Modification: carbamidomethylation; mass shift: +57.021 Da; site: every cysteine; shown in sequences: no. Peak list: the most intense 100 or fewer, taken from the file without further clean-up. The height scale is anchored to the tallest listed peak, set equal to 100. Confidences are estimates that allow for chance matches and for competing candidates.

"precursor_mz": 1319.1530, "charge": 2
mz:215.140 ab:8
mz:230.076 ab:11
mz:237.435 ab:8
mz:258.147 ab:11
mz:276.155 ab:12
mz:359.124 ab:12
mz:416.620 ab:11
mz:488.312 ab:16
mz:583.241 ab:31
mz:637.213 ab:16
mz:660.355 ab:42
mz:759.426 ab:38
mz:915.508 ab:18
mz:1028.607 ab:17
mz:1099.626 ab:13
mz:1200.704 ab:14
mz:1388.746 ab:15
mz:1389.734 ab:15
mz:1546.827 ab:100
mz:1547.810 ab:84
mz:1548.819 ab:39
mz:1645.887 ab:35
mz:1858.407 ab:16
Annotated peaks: a2 215.14 | internal ND 230.08 | y2-H2O 258.15 | y2 276.16 | internal NDE 359.12 | y4 488.31 | b5-H2O 583.24 | y6 660.36 | y7 759.43 | y9 915.51 | y10 1028.61 | y11 1099.63 | y12 1200.70 | y14 1388.75 | y16 1546.83 | y17 1645.89
Leading candidate: EINDEYDLVGTGMTALGVVGDLVEK (probable)
Modifications: none
Formula: C114H185N27O42S
Precursor error: +0.9 ppm
Share of listed intensity explained: 67%
From protein: Uncharacterized protein (THAPSDRAFT_10417, B8LCK9)
Measured neutral mass: 2636.291 Da

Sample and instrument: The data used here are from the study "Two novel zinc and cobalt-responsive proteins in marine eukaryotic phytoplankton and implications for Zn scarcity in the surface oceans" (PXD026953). Recorded for this sample: organism: Thalassiosira pseudonana; strain: CCMP1335; material: whole cells; treatment: cobalt added (no zinc); time: log phase; medium: EDTA-buffered trace metal seawater medium. Peptides were produced with trypsin as the protease. The instrument in this experiment was Q Exactive.